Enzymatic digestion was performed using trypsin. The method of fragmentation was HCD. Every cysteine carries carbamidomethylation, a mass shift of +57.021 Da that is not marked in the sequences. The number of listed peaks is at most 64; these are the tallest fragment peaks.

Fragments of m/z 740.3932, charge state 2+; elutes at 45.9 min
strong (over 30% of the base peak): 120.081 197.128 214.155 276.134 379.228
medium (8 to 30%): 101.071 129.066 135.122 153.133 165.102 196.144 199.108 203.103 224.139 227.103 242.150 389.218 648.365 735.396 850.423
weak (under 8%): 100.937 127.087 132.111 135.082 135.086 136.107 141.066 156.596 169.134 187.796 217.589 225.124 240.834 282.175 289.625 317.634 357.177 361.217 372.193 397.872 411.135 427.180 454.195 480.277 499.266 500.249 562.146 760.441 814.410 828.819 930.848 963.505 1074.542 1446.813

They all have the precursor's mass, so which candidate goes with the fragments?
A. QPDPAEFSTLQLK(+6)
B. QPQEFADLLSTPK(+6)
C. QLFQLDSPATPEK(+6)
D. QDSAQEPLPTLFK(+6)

The answer is C.

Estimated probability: 0.99
Fragment ions: 120.081 Imm-F, 379.228 y3, 214.155 a2, 276.134 int. FQ, 242.150 b2, 389.218 b3, 227.103 int. PE, 224.139 b2-18, 735.396 y7, 153.133 y1, 135.122 y1-18, 648.365 y6, 101.071 a1, 199.108 int. TP, 850.423 y8, 963.505 y9, 480.277 y4, 282.175 y2, 225.124 b2-17, 1074.542 y10-17, 357.177 int. QLD, 372.193 b3-17, 361.217 y3-18, 499.266 b4-18, 814.410 b7-18, 500.249 b4-17, 136.107 y1-17